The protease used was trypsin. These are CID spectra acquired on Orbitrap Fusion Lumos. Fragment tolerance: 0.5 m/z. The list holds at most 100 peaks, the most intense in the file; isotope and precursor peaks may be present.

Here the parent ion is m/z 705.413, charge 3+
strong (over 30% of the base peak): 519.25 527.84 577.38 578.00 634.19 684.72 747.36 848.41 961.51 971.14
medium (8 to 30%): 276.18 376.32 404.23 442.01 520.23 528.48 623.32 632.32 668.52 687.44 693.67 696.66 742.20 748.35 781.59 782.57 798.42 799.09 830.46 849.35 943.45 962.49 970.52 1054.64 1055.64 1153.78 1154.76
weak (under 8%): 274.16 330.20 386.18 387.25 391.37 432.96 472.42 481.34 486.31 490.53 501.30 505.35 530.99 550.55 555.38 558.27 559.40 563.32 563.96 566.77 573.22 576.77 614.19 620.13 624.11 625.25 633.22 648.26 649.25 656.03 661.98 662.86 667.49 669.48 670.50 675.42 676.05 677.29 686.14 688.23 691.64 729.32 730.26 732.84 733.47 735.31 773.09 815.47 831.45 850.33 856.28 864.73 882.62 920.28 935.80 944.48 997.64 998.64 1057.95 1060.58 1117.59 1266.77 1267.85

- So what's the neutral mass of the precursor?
  Subtract 1.00728 from the m/z and multiply the result by 3: 2113.217 Da.

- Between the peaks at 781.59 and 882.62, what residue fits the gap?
  The distance between the peaks is 101.03, which fits the residue mass of threonine (T), 101.05.

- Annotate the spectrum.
  276.18 y2 +TR, 404.23 y3 +Q, 519.25 y4 +D, 632.32 y5 +L, 747.36 y6 +D, 848.41 y7 +T, 961.51 y8 +I, 481.34 y8(2+), 1060.58 y9 +V, 1117.59 y10 +G, 667.49 y12(2+) +TD, 555.38 b3 +[TMT6plex]-VLL, 668.52 b4 +I, 781.59 b5 +I, 882.62 b6 +T, 442.01 b6(2+), 997.64 b7 +D, 1054.64 b8 +G, 527.84 b8(2+), 1153.78 b9 +V, 577.38 b9(2+), 1266.77 b10 +I, 634.19 b10(2+), 684.72 b11(2+) +T, 742.20 b12(2+) +D, 798.42 b13(2+) +L, 970.52 b16(2+) +DQT, 386.18 y3-18, 729.32 y6-18, 830.46 y7-18, 943.45 y8-18, 520.23 y4 13C, 633.22 y5 13C, 669.48 b4 13C, 730.26 y6-18 13C, 748.35 y6 13C, 782.57 b5 13C, 849.35 y7 13C, 962.49 y8 13C, 998.64 b7 13C, 1055.64 b8 13C, 1154.76 b9 13C, 1267.85 b10 13C

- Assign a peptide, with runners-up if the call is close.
  [TMT6plex]-VLLIITDGVITDLDQTR [very high, 99%]